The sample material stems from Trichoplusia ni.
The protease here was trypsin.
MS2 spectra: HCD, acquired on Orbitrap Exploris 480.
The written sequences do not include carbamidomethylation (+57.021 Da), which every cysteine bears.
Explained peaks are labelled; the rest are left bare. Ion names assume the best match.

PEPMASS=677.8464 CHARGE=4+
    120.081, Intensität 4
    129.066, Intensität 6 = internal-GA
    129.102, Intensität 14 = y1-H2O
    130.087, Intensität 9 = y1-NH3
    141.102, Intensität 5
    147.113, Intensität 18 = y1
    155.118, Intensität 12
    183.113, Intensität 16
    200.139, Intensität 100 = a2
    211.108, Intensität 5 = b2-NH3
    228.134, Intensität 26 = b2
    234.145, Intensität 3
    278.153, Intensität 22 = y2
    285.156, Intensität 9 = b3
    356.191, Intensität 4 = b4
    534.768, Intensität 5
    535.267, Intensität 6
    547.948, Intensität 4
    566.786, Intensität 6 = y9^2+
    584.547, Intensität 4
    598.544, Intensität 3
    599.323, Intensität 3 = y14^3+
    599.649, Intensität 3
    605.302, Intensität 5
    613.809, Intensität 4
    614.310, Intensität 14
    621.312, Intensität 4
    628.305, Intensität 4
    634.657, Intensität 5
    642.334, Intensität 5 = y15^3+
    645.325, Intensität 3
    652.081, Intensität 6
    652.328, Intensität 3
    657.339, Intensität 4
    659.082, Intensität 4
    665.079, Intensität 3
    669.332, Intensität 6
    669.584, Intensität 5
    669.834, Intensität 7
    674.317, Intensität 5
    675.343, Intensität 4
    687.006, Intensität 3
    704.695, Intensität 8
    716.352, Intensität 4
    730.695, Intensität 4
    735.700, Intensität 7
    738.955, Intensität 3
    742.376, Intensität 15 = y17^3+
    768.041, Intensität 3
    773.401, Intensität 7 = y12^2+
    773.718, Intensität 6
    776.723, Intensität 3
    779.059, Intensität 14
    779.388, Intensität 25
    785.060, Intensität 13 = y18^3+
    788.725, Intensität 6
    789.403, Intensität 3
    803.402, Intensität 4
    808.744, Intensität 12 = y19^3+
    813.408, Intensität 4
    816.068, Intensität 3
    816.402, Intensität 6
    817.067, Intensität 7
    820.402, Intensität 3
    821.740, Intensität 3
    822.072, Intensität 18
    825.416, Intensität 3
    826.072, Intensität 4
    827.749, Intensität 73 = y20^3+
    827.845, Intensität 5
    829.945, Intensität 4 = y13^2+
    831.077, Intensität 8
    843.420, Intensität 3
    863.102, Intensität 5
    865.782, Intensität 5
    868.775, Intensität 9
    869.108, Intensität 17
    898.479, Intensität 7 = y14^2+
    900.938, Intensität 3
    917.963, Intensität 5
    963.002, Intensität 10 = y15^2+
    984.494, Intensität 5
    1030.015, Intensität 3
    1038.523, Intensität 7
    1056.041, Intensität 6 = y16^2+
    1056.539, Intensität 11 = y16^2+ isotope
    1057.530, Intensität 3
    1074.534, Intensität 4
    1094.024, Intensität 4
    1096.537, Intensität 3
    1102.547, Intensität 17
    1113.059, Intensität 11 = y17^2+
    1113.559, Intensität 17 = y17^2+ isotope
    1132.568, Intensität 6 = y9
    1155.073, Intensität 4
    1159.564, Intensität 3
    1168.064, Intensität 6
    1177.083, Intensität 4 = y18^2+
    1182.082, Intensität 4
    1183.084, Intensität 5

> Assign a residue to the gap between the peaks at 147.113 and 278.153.
Observed 131.040, residue mass 131.040, matched to methionine (M).

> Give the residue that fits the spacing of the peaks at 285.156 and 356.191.
The distance between the peaks is 71.035, which fits the residue mass of alanine (A), 71.037.

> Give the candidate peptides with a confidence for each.
NLGAQNWEHIRKEPERLTEEMK - 99%

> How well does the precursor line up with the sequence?
Compared with the calculated m/z (677.8448), the error amounts to +2.4 ppm.

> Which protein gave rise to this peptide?
Conserved oligomeric Golgi complex subunit 8 (LOC113498439, A0A7E5W0T4), residues 33 to 54.

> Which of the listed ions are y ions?
y1, y2, y9, y12, y13, y14, y15, y16, y17, y18, y19 and y20.

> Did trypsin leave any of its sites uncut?
3 (after R11, K12 and R16).